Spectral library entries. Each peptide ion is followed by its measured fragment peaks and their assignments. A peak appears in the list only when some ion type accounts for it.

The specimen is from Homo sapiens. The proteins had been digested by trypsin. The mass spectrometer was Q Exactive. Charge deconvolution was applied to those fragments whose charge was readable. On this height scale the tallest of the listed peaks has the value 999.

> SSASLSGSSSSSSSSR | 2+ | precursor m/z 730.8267
147.076 58 a2
157.061 160 b2-H2O
159.077 104 int SA
173.129 82 int SL-CO
175.072 158 b2
175.119 70 y1
201.123 80 int SL
228.098 284 b3-H2O
246.108 96 b3
315.130 261 b4-H2O
333.139 102 b4
428.214 90 b5-H2O
697.308 95 y7
784.346 168 y8
871.378 157 y9
928.396 585 y10
997.417 98 y11-H2O
1015.430 999 y11
1128.514 102 y12
Posterior probability: 99%